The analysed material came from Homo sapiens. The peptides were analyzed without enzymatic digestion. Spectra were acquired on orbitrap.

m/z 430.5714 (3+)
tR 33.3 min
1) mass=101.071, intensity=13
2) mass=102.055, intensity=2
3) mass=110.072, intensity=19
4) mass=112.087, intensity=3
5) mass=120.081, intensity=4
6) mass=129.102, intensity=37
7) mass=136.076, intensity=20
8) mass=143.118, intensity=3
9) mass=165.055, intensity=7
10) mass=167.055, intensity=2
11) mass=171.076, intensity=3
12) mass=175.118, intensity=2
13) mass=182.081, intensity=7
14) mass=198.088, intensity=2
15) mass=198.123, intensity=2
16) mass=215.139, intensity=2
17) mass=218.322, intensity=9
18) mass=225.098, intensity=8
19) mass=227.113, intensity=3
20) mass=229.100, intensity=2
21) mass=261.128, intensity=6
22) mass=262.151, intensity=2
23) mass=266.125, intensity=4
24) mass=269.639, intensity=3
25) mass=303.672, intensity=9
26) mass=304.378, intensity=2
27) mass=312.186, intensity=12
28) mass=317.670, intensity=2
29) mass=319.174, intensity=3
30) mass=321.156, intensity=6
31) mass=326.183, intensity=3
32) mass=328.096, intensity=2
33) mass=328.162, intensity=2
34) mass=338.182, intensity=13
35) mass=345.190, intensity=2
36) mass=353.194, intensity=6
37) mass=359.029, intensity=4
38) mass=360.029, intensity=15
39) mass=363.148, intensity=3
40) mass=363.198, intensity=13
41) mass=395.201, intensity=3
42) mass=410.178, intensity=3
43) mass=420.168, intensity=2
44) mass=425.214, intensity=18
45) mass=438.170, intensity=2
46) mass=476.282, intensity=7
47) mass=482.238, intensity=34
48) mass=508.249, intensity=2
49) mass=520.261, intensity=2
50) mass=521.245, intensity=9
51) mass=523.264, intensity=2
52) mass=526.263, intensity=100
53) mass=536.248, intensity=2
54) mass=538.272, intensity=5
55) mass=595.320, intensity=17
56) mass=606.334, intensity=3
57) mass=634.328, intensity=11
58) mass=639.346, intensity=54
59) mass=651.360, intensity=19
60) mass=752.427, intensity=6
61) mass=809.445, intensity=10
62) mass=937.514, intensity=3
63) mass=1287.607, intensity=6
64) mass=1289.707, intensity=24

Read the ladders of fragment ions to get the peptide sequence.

Charge 3+ and m/z 430.5714 put the neutral mass of the precursor at 1288.692 Da.

y series, C-terminal end first, starting from the mass of water plus a proton (19.018):
y1 182.081: +163.063 = Y
y2 338.182: +156.101 = R
y3 425.214: +87.032 = S
y4 526.263: +101.049 = T
y5 639.346: +113.083 = L/I
y6 752.427: +113.081 = L/I
y7 809.445: +57.018 = G
y8 937.514: +128.069 = Q
From the last y ion up to MH+: 352.19 = an open gap

b series, N-terminal residue first, counted from a proton (1.007):
b 353.194: +352.187 = an open gap
b 538.272: +185.078 = possibly A + N, or G + Q (order not shown)
b 651.360: +113.088 = L/I

Result: [352.187 Da]QGLLTSRY, incomplete where a mass is shown. L is written for L/I.

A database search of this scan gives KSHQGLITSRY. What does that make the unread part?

KSH weighs 352.186, for the gap of 352.187.
Peptide mass: 1288.689 Da (calculated).

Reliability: secure
Peak labels:
101.071	imm Q
110.072	imm H
112.087	imm R-NH3
136.076	imm Y
182.081	y1+
198.123	b2-H2O+
215.139	IT internal
225.098	SH internal
261.128	b5-NH3++
266.125	HQ internal
269.639	b5++
317.670	b6-NH3++
321.156	y2-NH3+
326.183	b6++
338.182	y2+
345.190	TSR internal
353.194	b3+
410.178	SHQG internal
425.214	y3+
508.249	y4-H2O+
520.261	b5-H2O+
521.245	b5-NH3+
526.263	y4+
538.272	b5+
634.328	b6-NH3+
639.346	y5+
651.360	b6+
752.427	y6+
809.445	y7+
937.514	y8+